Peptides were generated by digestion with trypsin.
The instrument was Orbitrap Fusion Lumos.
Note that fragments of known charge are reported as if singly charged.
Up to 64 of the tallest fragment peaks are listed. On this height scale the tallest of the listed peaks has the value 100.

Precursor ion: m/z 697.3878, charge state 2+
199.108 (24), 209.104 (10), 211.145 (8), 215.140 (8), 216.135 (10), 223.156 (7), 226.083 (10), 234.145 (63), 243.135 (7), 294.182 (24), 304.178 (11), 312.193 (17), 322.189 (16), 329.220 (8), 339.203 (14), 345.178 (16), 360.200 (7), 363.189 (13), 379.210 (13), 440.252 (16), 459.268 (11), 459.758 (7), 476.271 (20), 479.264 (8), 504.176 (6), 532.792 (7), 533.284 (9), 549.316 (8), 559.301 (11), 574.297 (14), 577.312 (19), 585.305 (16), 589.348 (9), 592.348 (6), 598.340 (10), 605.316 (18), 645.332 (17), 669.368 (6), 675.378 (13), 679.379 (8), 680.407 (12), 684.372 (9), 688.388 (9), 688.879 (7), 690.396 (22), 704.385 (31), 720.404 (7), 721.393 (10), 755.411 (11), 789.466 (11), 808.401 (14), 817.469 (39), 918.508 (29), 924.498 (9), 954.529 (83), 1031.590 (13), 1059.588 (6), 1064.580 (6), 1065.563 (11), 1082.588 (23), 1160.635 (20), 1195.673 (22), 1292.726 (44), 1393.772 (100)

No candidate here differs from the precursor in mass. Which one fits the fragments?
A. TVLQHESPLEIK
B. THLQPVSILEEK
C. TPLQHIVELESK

C: TPLQHIVELESK.

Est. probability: 99%
Fragment matches:
199.108  b2
211.145  PL internal
215.140  EL-CO internal
216.135  y2-H2O
234.145  y2
243.135  EL internal
294.182  b3-H2O
312.193  b3
339.203  PLQ internal
345.178  y3-H2O
363.189  y3
379.210  LQH internal
440.252  b4
459.758  b8²⁺
476.271  y4
479.264  HIVE internal
532.792  y9-H2O²⁺
533.284  y9-NH3²⁺
549.316  a5
559.301  b5-H2O
577.312  b5
589.348  PLQHI internal
598.340  y10²⁺
605.316  y5
688.388  parent-H2O²⁺
688.879  parent-NH3²⁺
690.396  b6
704.385  y6
789.466  b7
817.469  y7
918.508  b8
954.529  y8
1031.590  b9
1064.580  y9-H2O
1065.563  y9-NH3
1082.588  y9
1160.635  b10
1195.673  y10
1292.726  y11
1393.772  parent